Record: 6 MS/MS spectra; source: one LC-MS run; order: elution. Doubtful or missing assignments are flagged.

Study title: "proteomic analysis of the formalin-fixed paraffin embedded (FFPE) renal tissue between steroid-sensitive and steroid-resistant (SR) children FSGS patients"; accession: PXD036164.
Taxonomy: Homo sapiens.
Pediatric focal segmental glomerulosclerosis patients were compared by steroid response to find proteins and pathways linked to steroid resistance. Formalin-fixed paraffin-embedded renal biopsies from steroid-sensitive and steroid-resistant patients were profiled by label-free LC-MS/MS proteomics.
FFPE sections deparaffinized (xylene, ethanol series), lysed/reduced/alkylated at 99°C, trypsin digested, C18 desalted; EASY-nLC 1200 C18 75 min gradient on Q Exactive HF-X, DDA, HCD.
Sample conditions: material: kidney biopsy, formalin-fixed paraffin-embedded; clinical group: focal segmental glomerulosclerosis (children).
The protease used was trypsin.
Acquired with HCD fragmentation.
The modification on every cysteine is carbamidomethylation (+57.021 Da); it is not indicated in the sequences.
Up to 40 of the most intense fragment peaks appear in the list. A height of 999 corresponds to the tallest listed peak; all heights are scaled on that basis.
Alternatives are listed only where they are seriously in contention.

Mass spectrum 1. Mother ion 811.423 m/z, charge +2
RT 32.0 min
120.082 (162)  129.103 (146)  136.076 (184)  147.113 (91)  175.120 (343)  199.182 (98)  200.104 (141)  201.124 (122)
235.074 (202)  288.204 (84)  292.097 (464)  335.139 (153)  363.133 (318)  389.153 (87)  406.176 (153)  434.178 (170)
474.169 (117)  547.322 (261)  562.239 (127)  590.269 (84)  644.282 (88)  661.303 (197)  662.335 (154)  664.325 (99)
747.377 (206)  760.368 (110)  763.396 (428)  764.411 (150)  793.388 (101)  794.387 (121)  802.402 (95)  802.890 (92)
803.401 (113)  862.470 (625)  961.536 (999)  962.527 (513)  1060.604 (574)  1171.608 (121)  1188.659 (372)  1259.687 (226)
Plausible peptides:
  AM(+31.99)GAAQVVVTDLSATR, probability 0.85
  another sequence or form, probability 0.15
Mods: dioxidation on M2; Bond coverage: 11 of 15; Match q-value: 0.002; Precursor neutral mass: 1620.831 Da
Explained peaks: 175.120 = y1+, 200.104 = internal-AQ, 201.124 = internal-VT, 235.074 = b2+, 292.097 = b3+, 335.139 = a4+, 363.133 = b4+, 406.176 = a5+, 434.178 = b5+, 547.322 = y5+, 562.239 = b6+, 644.282 = b7-NH3+, 661.303 = b7+, 662.335 = y6+, 760.368 = b8+, 763.396 = y7+, 802.402 = precursor-H2O++, 802.890 = precursor-NH3++, 862.470 = y8+, 961.536 = y9+, 1060.604 = y10+, 1188.659 = y11+, 1259.687 = y12+

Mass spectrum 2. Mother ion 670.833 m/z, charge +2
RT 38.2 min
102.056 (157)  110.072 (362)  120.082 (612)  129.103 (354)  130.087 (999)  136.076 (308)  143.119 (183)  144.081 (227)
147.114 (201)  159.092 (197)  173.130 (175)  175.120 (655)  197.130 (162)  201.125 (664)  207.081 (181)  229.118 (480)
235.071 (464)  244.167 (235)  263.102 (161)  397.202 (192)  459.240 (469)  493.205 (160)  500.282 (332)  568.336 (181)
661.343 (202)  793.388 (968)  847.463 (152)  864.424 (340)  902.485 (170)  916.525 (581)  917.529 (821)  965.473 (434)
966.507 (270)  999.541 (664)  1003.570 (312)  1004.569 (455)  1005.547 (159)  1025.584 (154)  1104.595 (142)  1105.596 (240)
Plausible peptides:
  (+27.99)-SFLTAPQTEYR, probability 0.60
  S(+27.99)FLTAPQTEYR, probability 0.20
  another sequence or form, probability 0.20
Same sequence; the site is what is uncertain.
Precursor neutral mass: 1339.651 Da
Explained peaks (top candidate): 102.056 = imm(E), 120.082 = imm(F), 136.076 = imm(Y), 175.120 = y1+, 263.102 = b2+, 397.202 = y6++, 793.388 = y6+, 864.424 = y7+, 965.473 = y8+

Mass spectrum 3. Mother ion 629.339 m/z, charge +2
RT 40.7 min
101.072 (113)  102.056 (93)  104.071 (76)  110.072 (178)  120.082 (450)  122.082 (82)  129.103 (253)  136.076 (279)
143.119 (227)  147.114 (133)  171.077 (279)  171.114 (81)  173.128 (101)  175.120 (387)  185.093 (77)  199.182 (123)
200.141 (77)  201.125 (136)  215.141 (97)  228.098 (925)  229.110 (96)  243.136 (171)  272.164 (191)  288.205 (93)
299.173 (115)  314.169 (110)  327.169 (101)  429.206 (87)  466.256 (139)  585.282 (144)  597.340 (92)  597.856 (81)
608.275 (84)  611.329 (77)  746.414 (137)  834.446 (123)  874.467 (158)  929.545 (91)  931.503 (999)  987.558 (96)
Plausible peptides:
  (+27.99)-AAGVPSATITWR, probability 0.35
  another sequence or form, probability 0.65
Precursor neutral mass: 1256.663 Da
Explained peaks: 171.077 = b2+, 175.120 = y1+, 185.093 = internal-PS, 215.141 = internal-TI, 228.098 = b3+, 299.173 = a4+, 327.169 = b4+, 466.256 = y8++, 834.446 = y7+, 931.503 = y8+

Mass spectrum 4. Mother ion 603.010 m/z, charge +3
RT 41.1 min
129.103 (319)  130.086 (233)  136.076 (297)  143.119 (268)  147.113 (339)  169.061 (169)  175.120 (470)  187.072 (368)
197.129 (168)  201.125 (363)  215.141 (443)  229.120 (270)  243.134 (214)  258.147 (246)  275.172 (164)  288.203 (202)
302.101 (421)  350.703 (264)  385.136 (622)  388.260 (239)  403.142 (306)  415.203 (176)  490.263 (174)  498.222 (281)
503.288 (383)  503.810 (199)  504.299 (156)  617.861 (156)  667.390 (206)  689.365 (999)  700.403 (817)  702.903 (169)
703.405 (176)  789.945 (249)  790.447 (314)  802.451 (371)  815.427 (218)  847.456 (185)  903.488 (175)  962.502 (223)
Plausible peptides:
  LDSSAVLDTGK(+14.02)YVGLVR, probability 0.30
  another sequence or form, probability 0.70
Precursor neutral mass: 1806.008 Da
Explained peaks: 136.076 = imm(Y), 175.120 = y1+, 201.125 = a2+, 229.120 = b2+, 258.147 = internal-SAV, 503.810 = y9++, 617.861 = y11++, 667.390 = y12++, 702.903 = y13++, 703.405 = y13++ M+1, 789.945 = y15++, 790.447 = y15++ M+1, 847.456 = y16++

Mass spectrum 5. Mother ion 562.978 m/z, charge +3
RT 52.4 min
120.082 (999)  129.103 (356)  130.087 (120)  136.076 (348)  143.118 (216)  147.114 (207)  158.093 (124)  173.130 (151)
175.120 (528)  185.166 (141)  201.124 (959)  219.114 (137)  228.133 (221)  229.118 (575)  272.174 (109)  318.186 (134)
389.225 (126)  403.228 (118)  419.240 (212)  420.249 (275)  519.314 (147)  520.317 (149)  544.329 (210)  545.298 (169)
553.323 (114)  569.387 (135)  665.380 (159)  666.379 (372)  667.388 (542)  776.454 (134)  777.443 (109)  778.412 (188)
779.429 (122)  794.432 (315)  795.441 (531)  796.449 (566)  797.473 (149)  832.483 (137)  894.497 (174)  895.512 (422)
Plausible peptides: unknown
Precursor neutral mass: 1685.912 Da

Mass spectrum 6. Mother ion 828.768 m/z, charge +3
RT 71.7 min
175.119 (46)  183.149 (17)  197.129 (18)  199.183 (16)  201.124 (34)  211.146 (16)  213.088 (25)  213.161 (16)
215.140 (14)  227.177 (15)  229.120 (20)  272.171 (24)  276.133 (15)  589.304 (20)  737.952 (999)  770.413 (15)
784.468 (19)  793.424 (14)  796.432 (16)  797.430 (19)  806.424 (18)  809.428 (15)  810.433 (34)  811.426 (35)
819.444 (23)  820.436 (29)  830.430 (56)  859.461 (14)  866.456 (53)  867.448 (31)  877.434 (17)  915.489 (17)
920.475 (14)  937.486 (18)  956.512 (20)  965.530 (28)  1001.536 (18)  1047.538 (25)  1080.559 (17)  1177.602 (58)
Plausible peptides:
  LFAM(+15.99)PETAIGLFPDVGGGYFLPR, probability 0.70
  LFAMP(+15.99)ETAIGLFPDVGGGYFLPR, probability 0.20
Same sequence; the site is what is uncertain.
Precursor neutral mass: 2483.282 Da
Explained peaks (top candidate): 175.119 = y1+, 272.171 = y2+, 589.304 = y11++, 809.428 = y7+, 866.456 = y8+, 965.530 = y9+, 1047.538 = b10+, 1080.559 = y10+, 1177.602 = y11+